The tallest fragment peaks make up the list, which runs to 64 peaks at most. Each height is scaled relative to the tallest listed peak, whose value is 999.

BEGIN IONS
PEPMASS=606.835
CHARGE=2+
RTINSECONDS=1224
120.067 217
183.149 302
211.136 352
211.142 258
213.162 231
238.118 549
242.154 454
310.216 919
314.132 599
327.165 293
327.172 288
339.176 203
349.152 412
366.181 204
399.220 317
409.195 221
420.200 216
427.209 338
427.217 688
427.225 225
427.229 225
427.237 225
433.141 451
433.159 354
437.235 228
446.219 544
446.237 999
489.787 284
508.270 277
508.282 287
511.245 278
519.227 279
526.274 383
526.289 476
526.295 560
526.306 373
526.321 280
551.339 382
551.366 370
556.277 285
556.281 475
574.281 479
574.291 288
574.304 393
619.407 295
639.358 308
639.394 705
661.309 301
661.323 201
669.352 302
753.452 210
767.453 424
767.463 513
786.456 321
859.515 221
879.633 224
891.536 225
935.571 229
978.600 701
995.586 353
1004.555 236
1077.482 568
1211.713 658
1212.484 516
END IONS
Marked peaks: {"y1": 120.07, "y5": 446.22, "y6": 574.28, "y8": 786.46, "b3": 314.13, "b4": 427.22, "b5": 526.29, "b6": 639.36, "b7": 767.45, "y6-H2O": 556.28, "y7-H2O": 669.35, "y10-H2O": 978.60, "b4-H2O": 409.20, "b5-H2O": 508.28, "b10-H2O": 1004.56, "a4": 399.22, "internal-PIV": 310.22, "internal-PASA": 327.17}
Assignment: DTPIVIQPASAT (confidence 0.99)
PTMs: none
Monoisotopic mass: 1211.6398 Da
Backbone bonds with an ion: 6 of 11
Protein: DnaJ homolog subfamily C member 5 (DNAJC5, Q9H3Z4)
Residues: 168-179
Organism: Homo sapiens
Neutral mass: 1211.655 Da
Residues whose order the peaks leave open: D1-P3, P8-A11

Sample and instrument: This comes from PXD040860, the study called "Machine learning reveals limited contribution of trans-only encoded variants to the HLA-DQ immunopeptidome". Species sampled: Homo sapiens. Sample conditions: run type: fraction series; strain: IHW09075; material: HLA-homozygous B lymphoblastoid cells; medium: RPMI with 15% fetal bovine serum and sodium pyruvate; extract: HLA-DQ-bound peptides (SPVL3 antibody affinity eluate); fraction: RP-HPLC fraction 19. No protease step here; the peptides were measured undigested. The instrument in this experiment was TripleTOF 5600.